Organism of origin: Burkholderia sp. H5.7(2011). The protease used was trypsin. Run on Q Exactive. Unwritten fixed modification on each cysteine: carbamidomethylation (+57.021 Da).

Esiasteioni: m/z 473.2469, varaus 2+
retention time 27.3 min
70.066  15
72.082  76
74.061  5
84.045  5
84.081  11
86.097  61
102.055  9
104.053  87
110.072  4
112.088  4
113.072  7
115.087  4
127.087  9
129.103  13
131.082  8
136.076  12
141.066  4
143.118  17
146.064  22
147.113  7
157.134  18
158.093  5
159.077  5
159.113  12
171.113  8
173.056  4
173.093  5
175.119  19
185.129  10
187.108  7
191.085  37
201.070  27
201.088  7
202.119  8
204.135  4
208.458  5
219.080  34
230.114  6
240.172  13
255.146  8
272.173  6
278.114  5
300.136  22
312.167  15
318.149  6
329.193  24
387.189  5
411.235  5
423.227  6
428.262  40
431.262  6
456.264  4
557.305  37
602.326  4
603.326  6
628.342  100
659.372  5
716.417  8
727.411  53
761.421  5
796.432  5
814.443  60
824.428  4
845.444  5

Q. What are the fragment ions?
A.
628.342: y6
104.053: imm(M)
72.082: imm(V)
814.443: y8
727.411: y7
428.262: y4
191.085: a2
557.305: y5
219.080: b2
201.070: b2-18
329.193: y3
300.136: b3-18
175.119: y1
143.118: VA-28 internal
70.066: imm(P)
312.167: y3-17
159.113: SV-28 internal
102.055: imm(E)
171.113: VA internal
255.146: y2-17
201.088: AE internal
187.108: SV internal
318.149: b3
272.173: y2
173.093: AE-28 internal
411.235: y4-17
84.045: imm(E-18)
796.432: y8-18
158.093: y1-17
387.189: SVAE internal
112.088: imm(R-17)

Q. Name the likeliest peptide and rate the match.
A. MSVAEVGPR
Estimated confidence: 99%
Other possibilities: nothing close

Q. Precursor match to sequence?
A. The m/z should be 473.2448 in theory, so the error is +4.5 ppm.

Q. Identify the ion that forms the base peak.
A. m/z 628.342 is y6: the last 6 residues (AEVGPR), charge 1+.